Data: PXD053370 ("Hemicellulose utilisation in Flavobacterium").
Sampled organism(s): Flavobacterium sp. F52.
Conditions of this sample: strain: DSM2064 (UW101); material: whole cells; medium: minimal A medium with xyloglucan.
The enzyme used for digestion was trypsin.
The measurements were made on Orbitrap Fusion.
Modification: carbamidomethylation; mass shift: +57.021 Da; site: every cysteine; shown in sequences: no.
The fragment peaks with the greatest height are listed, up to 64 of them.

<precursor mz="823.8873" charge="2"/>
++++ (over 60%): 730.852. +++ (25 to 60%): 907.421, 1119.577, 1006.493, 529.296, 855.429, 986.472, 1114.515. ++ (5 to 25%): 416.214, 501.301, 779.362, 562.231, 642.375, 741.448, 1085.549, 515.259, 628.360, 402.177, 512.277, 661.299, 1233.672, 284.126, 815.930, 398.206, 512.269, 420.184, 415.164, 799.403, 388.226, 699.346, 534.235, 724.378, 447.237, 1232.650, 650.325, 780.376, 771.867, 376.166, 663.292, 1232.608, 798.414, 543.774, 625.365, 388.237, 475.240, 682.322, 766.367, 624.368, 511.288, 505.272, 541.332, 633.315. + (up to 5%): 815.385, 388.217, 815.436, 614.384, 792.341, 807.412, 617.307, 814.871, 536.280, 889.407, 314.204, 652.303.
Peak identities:
1114.52	y10
779.36	y14-H2O 2+
515.26	b5-H2O
402.18	b4-H2O
420.18	b4
815.39	parent-NH3 2+
Putative peptide: ANFSIPEDFGDLHGK
P(correct): 60%
Could also be: something else (40%)
Probably co-isolated: LSSQILVQENDFVR (2+, m/z 824.44): b4 416.21, b5 529.30, y4 536.28, y5 650.33, b7 741.45, y7 907.42, y8 1006.49, y9 1119.58